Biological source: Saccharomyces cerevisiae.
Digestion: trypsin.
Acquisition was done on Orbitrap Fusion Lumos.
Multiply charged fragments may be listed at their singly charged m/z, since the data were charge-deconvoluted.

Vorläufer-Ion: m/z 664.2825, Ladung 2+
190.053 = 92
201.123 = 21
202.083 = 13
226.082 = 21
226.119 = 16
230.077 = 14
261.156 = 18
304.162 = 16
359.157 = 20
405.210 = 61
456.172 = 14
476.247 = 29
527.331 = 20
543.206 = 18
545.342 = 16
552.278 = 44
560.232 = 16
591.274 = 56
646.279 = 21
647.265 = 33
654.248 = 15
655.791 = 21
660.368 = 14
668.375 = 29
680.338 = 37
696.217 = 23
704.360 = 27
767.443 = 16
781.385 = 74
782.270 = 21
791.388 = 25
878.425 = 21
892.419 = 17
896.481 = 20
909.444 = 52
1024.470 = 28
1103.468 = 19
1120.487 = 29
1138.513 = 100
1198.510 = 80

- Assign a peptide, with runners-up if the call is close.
  (+42.01)-M(+15.99)NDQTQFTER, probability 99%

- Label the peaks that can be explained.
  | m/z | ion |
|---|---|
| 1138.513 | y9 |
| 190.053 | b1 |
| 781.385 | y6 |
| 405.210 | y3 |
| 909.444 | y7 |
| 552.278 | y4 |
| 680.338 | y5 |
| 1024.470 | y8 |
| 892.419 | y7-NH3 |
| 304.162 | y2 |
| 230.077 | int. ND |
| 202.083 | int. ND-CO |

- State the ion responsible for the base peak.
  m/z 1138.513 is labelled y9, which refers to the last 9 residues (NDQTQFTER), charge 1+.

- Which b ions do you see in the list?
  b1.

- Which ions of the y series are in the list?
  y2, y3, y4, y5, y6, y7, y8 and y9.

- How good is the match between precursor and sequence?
  Calculation gives m/z 664.2828, hence an error of -0.4 ppm.